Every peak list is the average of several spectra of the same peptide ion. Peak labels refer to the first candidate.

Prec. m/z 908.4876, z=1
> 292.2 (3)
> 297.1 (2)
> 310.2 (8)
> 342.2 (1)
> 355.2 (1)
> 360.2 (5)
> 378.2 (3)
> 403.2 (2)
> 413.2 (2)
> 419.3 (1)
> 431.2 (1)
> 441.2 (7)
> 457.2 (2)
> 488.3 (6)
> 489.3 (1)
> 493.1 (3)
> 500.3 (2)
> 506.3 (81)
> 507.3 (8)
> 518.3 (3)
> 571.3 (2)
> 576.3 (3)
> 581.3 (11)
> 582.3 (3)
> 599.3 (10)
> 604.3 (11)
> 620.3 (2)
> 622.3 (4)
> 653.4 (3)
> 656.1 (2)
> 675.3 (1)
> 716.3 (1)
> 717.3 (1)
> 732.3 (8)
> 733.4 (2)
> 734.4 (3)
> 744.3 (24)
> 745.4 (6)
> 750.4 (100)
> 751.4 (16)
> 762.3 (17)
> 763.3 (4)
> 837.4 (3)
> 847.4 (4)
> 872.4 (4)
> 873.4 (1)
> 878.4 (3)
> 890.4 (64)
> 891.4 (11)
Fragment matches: [(310.2, "y2"), (506.3, "y4"), (507.3, "y4 M+1"), (581.3, "b6-H2O"), (582.3, "b6-H2O M+1"), (599.3, "b6"), (744.3, "b7-H2O"), (745.4, "b7-H2O M+1"), (750.4, "y6"), (751.4, "y6 M+1"), (762.3, "b7"), (763.3, "b7 M+1"), (837.4, "y7"), (890.4, "p-H2O")]
Best candidate: ASPFPVYK 0.99
Mods: none | Molecular formula: C45H65N9O11 | Theoretical neutral mass: 907.4804 Da | Bond coverage: 5 of 7 | Source protein: Contactin-1 (Cntn1, Q63198) | Protein positions: 69-76 | Organism: Rattus norvegicus | Order not fixed by the main ion series: P3-F4, P5-V6

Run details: The sample is from Rattus norvegicus. The technique used to fragment the peptides was CID. Fragments were measured at unit resolution, so match them within 0.5 m/z.